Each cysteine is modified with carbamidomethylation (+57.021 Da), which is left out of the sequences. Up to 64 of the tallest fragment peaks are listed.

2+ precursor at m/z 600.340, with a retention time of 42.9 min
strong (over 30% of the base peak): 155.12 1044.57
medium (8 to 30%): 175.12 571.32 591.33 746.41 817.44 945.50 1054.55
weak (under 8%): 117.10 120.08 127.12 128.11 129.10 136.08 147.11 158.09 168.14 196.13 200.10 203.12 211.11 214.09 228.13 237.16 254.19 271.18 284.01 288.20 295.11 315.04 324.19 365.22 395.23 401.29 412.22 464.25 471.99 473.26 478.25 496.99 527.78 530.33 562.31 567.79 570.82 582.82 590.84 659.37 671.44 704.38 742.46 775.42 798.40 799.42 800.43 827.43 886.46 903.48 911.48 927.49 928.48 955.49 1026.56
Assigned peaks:
a1 128.11
y1-NH3 158.09
y1 175.12
int QA 200.10
int VQ 228.13
b2-H2O 237.16
y2-NH3 271.18
y2 288.20
b3-H2O 365.22
y3 401.29
y8-H2O 2+ 464.25
y4 530.33
parent-H2O 2+ 591.33
y5 659.37
y6 746.41
y7 817.44
y8-H2O 927.49
y8-NH3 928.48
y8 945.50
y9-H2O 1026.56
y9 1044.57
Possible sequences:
#1 [+42.0106]-LVQASEELLR (0.90)
Mods: acetylation on the N-terminus
Calculated monoisotopic mass: 1198.6558 Da
Cleavages seen: 9 of 9
Protein: Nucleoside diphosphate kinase 3 (NME3, Q13232)
Location: 57-66
Organism: Homo sapiens
Order not fixed by the main ion series: none

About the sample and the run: The sample was sourced from Homo sapiens. Digestion protease: trypsin. The spectra were recorded with HCD fragmentation.